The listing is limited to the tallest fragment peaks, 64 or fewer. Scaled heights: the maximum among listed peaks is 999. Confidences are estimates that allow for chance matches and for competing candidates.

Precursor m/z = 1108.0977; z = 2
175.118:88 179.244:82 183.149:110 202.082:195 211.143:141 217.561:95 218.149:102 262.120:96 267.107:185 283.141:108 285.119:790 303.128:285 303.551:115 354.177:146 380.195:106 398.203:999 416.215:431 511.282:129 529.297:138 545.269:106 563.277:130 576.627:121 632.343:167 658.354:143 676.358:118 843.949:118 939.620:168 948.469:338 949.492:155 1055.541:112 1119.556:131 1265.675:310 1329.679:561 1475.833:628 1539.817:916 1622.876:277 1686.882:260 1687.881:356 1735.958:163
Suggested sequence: NSTIIFPLPIDMLQAIM[Oxidation]GPK - 90%
Formula: C101H167N23O28S2 | Monoisotopic mass: 2214.1792 Da | Precursor error: +0.7 ppm | Matched intensity: 69% | Backbone bonds with an ion: 8 of 19 | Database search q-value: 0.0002 | Observed mass: 2214.181 Da | Order not shown by the fragments: N1-S2, P7-L8, P9-I10, D11-Q14, A15-K20
Interpreted peaks: {"int(PL-CO)": 183.149, "b2": 202.082, "int(PL)": 211.143, "b3-H2O": 285.119, "b3": 303.128, "b4-H2O": 398.203, "b4": 416.215, "b5-H2O": 511.282, "b5": 529.297, "y6": 632.343, "b6-H2O": 658.354, "b6": 676.358, "y15^2": 843.949, "y10": 1119.556, "y12": 1329.679, "y14-CH4SO": 1475.833, "y14": 1539.817, "y15": 1686.882, "y15 isotope": 1687.881}

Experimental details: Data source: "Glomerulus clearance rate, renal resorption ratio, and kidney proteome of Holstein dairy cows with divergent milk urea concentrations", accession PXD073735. Origin (species): Bos taurus. Experimental condition: strain: German Holstein; material: kidney cortex and medulla; medium: total mixed ration, 15% crude protein. The digestion used trypsin. Instrument of acquisition: Q Exactive HF.